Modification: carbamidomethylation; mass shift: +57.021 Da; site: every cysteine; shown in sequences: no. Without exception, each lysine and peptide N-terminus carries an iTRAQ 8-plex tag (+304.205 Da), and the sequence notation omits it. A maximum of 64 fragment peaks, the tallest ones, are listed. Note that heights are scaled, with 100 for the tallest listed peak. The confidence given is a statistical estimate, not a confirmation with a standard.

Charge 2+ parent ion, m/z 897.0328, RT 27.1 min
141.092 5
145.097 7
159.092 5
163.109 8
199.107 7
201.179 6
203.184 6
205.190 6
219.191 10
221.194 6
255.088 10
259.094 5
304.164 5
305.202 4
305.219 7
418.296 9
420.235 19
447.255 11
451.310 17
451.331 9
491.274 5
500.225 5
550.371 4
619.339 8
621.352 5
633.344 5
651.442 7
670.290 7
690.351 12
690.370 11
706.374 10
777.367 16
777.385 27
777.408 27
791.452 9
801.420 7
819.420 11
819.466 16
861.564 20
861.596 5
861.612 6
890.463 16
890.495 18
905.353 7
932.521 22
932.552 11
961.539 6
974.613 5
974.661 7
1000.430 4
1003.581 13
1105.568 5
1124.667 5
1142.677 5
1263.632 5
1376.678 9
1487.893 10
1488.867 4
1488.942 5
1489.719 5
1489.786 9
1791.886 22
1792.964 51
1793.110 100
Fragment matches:
451.31  y1 +K
651.44  y3 +TV
861.56  y5 +PL
974.66  y6 +L
420.24  b1 +D
491.27  b2 +A
619.34  b3 +Q
706.37  b4 +S
819.47  b5 +L
932.52  b6 +L
1142.68  b8 +PL
1124.67  b8-H2O
1793.11  parent
Proposed peptides:
  DAQSLLPLTVK (confident)
Theoretical neutral mass: 1792.0920 Da; Matched intensity: 33%; Bonds covered: 8 of 10; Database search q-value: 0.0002; Order taken from the database: P7-L8, T9-V10

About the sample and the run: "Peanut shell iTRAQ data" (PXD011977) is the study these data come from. The sample under study is from Arachis hypogaea. Experimental condition: run type: fraction series; material: shell; extract: high-pH reversed-phase peptide fraction; itraq channels: mixed treatment conditions. Proteins were subjected to digestion with trypsin. Acquisition was done on TripleTOF 5600.